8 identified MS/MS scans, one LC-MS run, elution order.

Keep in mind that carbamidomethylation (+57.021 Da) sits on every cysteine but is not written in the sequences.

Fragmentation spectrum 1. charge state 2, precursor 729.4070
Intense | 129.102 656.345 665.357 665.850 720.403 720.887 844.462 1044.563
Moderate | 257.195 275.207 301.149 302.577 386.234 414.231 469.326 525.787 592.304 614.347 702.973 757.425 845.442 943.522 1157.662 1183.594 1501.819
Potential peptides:
1) KGDLTVSGGRPDKK, confident
Mods: none
Precursor error: -0.2 ppm
Backbone bonds with an ion: 8 of 13
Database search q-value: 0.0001
Observed mass: 1456.799 Da
Explained peaks: 665.357 is y13²⁺ | 844.462 is y8 | 720.403 is p-H2O²⁺ | 720.887 is p-NH3²⁺ | 129.102 is y1-H2O | 656.345 is b13²⁺ | 1044.563 is y10 | 592.304 is b12²⁺ | 275.207 is y2 | 757.425 is y7 | 1183.594 is b12 | 301.149 is b3 | 943.522 is y9 | 414.231 is b4 | 525.787 is b11-H2O²⁺ | 257.195 is y2-H2O | 1157.662 is y11 | 614.347 is b6 | 386.234 is a4

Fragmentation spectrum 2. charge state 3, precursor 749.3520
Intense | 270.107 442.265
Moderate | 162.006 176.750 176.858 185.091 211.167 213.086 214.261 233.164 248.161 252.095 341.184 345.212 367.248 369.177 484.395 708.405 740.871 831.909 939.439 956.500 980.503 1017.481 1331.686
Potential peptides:
1) DPGVDTGEGSFEVEKEQPPTK, probable
Mods: none
Precursor error: -2.0 ppm
Backbone bonds with an ion: 8 of 20
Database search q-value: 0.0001
Observed mass: 2245.034 Da
Explained peaks: 442.265 is y4 | 270.107 is b3 | 185.091 is a2 | 213.086 is b2 | 1017.481 is y19²⁺ | 939.439 is y17²⁺ | 956.500 is y8 | 341.184 is y6-H2O²⁺ | 252.095 is b3-H2O | 345.212 is y3 | 1331.686 is y11 | 248.161 is y2 | 369.177 is b4

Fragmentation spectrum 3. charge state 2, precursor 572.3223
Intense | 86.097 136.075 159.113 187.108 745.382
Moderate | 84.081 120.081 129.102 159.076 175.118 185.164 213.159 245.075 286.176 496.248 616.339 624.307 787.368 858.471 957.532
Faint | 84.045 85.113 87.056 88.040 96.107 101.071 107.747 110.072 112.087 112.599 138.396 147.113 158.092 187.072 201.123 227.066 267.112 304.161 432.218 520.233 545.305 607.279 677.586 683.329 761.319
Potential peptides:
1) SVVLEAIQER, confident
Mods: none
Precursor error: +0.4 ppm
Backbone bonds with an ion: 8 of 9
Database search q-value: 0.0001
Observed mass: 1142.630 Da
Explained peaks: 187.108 is b2 | 159.113 is a2 | 86.097 is imm. L/I | 745.382 is y6 | 616.339 is y5 | 858.471 is y7 | 175.118 is y1 | 286.176 is b3 | 185.164 is internal VL-CO | 957.532 is y8 | 213.159 is internal VL | 432.218 is y3 | 158.092 is y1-NH3 | 545.305 is y4 | 84.045 is imm. E-H2O | 304.161 is y2 | 101.071 is imm. Q | 112.087 is imm. R-NH3

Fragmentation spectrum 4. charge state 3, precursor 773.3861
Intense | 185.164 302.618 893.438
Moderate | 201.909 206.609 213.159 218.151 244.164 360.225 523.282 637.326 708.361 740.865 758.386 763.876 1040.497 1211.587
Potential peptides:
1) IVNTASTSGIYGNFGQANYAAAK, probable
Mods: none
Precursor error: +1.1 ppm
Backbone bonds with an ion: 9 of 22
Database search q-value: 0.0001
Observed mass: 2317.136 Da
Explained peaks: 893.438 is y9 | 185.164 is a2 | 213.159 is b2 | 708.361 is y7 | 1040.497 is y10 | 218.151 is y2 | 637.326 is y6 | 1211.587 is y12 | 360.225 is y4 | 523.282 is y5

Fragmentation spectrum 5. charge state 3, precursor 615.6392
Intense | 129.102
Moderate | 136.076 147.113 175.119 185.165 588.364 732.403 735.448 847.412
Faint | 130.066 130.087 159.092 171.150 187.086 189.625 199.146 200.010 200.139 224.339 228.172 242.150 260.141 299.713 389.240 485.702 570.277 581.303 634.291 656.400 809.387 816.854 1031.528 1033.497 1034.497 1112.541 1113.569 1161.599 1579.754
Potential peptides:
1) VKM(+15.99)GDSVDDFFAKLEK, probable
Mods: oxidation on M3
Precursor error: -3.7 ppm
Backbone bonds with an ion: 7 of 15
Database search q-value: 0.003
Observed mass: 1843.896 Da
Explained peaks: 129.102 is y1-H2O | 588.364 is y5 | 147.113 is y1 | 735.448 is y6 | 130.087 is y1-NH3 | 1112.541 is y9 | 389.240 is y3 | 130.066 is y2-NH3²⁺ | 634.291 is b6 | 809.387 is y14²⁺ | 228.172 is b2

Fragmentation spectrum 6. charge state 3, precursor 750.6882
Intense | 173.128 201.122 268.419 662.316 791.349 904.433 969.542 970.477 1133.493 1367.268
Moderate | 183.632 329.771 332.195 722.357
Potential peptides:
1) VGDKLDLDNFGGDIETNDGQK, probable
Mods: none
Precursor error: -0.9 ppm
Backbone bonds with an ion: 6 of 20
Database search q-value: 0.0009
Observed mass: 2249.043 Da
Explained peaks: 662.316 is y6 | 1133.493 is y11 | 791.349 is y7 | 904.433 is y8 | 970.477 is b9 | 332.195 is y3

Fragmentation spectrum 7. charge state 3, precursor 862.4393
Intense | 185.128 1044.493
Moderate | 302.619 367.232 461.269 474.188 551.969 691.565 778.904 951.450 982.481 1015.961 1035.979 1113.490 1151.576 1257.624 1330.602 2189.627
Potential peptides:
1) IAVTIGETEDAEVFKTYETAIER, probable
Mods: none
Precursor error: +2.0 ppm
Backbone bonds with an ion: 7 of 22
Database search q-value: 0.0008
Observed mass: 2584.296 Da
Explained peaks: 1044.493 is y18²⁺ | 185.128 is b2 | 982.481 is y8 | 1257.624 is y10 | 1151.576 is y20²⁺ | 951.450 is y16²⁺ | 778.904 is y13²⁺ | 367.232 is b4-H2O | 1035.979 is y18-NH3²⁺

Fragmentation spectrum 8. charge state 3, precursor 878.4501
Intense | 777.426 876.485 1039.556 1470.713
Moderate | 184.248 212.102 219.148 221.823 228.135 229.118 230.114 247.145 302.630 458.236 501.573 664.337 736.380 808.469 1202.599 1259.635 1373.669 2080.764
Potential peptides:
1) FVQTFVLAEQPNGYYVLNDIFR, probable
Mods: none
Precursor error: -1.6 ppm
Backbone bonds with an ion: 9 of 21
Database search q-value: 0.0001
Observed mass: 2632.328 Da
Explained peaks: 1039.556 is y8 | 876.485 is y7 | 1470.713 is y12 | 777.426 is y6 | 1259.635 is y10 | 1373.669 is y11 | 458.236 is b4-H2O | 664.337 is y5 | 230.114 is internal QT | 212.102 is internal PN | 247.145 is b2 | 1202.599 is y9 | 219.148 is a2 | 229.118 is internal DI

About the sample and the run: The material is from Aspergillus brasiliensis CBS 101740. Sample details: strain: CBS 101740; material: conidia; treatment: pulsed light; dose: 1.24 J/cm2. Digested with trypsin. Mass spectrometer used: Q Exactive HF.